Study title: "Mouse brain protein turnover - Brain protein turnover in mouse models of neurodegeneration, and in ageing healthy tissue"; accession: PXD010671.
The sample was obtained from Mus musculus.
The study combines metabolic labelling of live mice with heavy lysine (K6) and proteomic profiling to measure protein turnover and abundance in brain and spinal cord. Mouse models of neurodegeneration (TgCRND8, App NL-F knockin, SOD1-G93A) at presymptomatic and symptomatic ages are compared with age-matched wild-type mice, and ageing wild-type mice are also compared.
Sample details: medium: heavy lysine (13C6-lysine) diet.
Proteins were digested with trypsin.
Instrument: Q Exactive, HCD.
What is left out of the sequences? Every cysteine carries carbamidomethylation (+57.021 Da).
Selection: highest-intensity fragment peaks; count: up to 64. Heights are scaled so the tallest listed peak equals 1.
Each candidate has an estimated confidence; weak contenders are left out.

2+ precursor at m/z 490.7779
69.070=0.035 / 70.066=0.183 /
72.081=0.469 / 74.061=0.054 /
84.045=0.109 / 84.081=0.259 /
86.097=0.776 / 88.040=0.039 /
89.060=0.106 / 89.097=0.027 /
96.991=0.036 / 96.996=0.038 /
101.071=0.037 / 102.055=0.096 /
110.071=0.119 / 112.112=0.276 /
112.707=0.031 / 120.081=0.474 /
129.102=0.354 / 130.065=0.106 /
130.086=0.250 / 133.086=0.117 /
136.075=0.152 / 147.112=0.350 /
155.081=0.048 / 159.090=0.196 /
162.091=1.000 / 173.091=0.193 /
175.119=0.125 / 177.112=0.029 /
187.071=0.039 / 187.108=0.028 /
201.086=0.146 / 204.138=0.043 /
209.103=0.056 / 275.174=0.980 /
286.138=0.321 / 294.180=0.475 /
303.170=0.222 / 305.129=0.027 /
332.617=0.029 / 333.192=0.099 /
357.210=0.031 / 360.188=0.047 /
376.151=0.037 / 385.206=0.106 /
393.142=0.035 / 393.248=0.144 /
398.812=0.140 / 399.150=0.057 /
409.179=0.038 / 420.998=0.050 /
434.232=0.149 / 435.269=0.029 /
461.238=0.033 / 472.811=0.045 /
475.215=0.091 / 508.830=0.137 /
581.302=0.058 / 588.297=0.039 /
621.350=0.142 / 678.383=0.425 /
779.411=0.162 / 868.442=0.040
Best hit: [Delta:H(2)C(2)]-IYGEVVFK 0.75
Measured neutral mass: 979.541 Da
Fragment annotation:
147.112 → y1 +K
294.180 → y2 +F
393.248 → y3 +V
621.350 → y5 +EV
678.383 → y6 +G
303.170 → b2 +[Delta:H(2)C(2)]-IY
360.188 → b3 +G
588.297 → b5 +EV
129.102 → y1-H2O
130.086 → y1-NH3
112.112 → a1
275.174 → a2
187.071 → int(GE)
286.138 → int(GEV)
385.206 → int(GEVV)
72.081 → immonium V
84.045 → immonium E-H2O
84.081 → immonium K-NH3
86.097 → immonium L/I
102.055 → immonium E
120.081 → immonium F
136.075 → immonium Y